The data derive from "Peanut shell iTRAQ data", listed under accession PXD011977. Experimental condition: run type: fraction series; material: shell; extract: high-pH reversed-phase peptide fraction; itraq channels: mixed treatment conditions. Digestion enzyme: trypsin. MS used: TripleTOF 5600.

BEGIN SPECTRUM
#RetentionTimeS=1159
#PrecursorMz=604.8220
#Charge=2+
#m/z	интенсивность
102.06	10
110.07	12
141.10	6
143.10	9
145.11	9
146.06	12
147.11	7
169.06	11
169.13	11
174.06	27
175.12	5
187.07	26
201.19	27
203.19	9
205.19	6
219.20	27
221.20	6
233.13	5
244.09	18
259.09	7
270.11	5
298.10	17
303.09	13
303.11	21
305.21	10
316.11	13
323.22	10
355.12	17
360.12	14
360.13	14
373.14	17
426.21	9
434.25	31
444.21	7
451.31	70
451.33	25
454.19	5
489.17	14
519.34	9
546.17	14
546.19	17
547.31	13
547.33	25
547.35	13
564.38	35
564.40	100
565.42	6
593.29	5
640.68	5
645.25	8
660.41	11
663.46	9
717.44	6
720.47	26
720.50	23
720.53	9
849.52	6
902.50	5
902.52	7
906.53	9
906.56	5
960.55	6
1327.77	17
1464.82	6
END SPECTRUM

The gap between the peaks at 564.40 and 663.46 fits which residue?
Taking the difference yields 99.06, in agreement with valine (V), residue mass 99.07.

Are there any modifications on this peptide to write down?
Yes (acetylation on the N-terminus and an iTRAQ 8-plex tag on K8).

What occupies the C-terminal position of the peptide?
Residue: lysine (K).

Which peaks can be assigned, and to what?
y2 at 564.40; y3 at 663.46; y4 at 720.50; y5 at 849.52; y6 at 906.56; b1 at 174.06; b3 at 360.12; b4 at 489.17; b5 at 546.19; b6 at 645.25; a1 at 146.06; internal GEG at 244.09; internal EGE-H2O at 298.10; internal EGE at 316.11; internal EGEG at 373.14

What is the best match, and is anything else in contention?
* [+42.0106]-MEGEGVIK[+304.2054]: 99%

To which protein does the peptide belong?
glucuronokinase (Ahy_B01g051371, A0A445ALJ5), residues 1 to 8 (other genes whose proteins hold it: 2).

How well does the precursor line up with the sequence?
With a calculated m/z of 604.8285, the error comes to -10.8 ppm.

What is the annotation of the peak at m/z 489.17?
At m/z 489.17 the ion is b4, which denotes the first 4 residues (MEGE), charge 1+.

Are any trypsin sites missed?
No missed cleavages.